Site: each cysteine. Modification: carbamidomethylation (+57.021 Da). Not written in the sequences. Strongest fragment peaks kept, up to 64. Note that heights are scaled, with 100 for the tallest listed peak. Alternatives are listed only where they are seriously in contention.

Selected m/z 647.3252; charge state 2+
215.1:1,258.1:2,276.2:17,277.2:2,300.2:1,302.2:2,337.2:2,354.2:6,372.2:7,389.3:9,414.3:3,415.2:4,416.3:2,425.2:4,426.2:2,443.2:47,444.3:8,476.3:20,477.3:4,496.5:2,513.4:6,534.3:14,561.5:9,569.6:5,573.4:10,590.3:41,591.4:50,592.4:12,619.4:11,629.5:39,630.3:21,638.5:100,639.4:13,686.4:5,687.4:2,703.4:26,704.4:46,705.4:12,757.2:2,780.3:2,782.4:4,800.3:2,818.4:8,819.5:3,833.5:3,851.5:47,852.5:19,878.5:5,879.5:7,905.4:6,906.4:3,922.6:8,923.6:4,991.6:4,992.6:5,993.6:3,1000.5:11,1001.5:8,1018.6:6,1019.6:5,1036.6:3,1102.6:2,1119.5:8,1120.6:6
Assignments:
- 638.5: precursor-H2O^2
- 591.4: y5
- 851.5: y7
- 443.2: b4
- 704.4: y6
- 590.3: b5
- 703.4: b6
- 476.3: y4
- 852.5: y7 13C
- 276.2: y2
- 705.4: y6 13C
- 592.4: y5 13C
- 1000.5: b9-H2O
- 573.4: y5-H2O or b5-NH3
- 389.3: y3
- 922.6: y8
- 444.3: b4 13C
- 818.4: b7
- 1119.5: b10
- 372.2: b3
- 905.4: b8
- 354.2: b3-H2O
- 569.6: y10^2
- 923.6: y8 13C
- 477.3: y4 13C
- 425.2: b4-H2O
- 415.2: a4
- 906.4: b8 13C
- 819.5: b7 13C
- 1036.6: y9
- 833.5: y7-H2O
- 1102.6: b10-NH3
- 800.3: b7-H2O
Leading candidate: (fo)-QTNAFLDSLTR
Estimated confidence: 0.90
Formula: C55H88N16O20; Theoretical neutral mass: 1292.6361 Da; Mass error: -0.2 ppm; Explained intensity: 74%; Bonds covered: 10 of 10; Protein match: Transcription regulatory protein SNF2 (SNF2, P22082); Protein positions: 685-695; Organism: Saccharomyces cerevisiae; Residues the ladder does not order: none

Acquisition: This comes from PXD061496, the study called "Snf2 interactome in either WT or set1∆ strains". The origin of the sample is Saccharomyces cerevisiae. Proteins were subjected to digestion with trypsin. For these measurements the instrument was Orbitrap Fusion. Fragments were measured at unit resolution, so match them within 0.5 m/z.